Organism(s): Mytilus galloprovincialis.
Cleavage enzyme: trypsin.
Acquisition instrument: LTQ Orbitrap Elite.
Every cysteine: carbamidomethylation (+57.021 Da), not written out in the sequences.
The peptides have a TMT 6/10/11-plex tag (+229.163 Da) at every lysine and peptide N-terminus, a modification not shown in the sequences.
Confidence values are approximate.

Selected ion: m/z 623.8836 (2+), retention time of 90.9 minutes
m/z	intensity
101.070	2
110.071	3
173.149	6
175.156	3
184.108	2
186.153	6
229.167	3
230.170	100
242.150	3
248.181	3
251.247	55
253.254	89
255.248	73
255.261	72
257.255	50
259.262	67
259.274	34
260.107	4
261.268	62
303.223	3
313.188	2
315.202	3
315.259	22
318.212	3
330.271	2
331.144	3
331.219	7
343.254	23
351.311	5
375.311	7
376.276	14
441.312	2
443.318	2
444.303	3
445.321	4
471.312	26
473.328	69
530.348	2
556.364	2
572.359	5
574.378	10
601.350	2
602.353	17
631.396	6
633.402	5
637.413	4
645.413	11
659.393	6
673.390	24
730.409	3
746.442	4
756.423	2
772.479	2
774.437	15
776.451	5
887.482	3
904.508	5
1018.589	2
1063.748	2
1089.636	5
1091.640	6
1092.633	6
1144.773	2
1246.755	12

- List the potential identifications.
  IQMATPK
Reliability: 99%
Not ruled out: none close

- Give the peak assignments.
  y1 = 376.276, y2 = 473.328, y3 = 574.378, y4 = 645.413, y5 = 776.451, y6 = 904.508, b1 = 343.254, b2 = 471.312, b3 = 602.353, b4 = 673.390, b5 = 774.437, y3-H2O = 556.364, y6-NH3 = 887.482, b5-H2O = 756.423, a1 = 315.259, a2 = 443.318, a5 = 746.442, precursor = 1246.755, int QMA = 331.144, imm Q = 101.070, intact tag = 230.170

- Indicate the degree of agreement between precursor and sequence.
  The theoretical value, m/z 623.8833, yields a relative error of +0.5 ppm.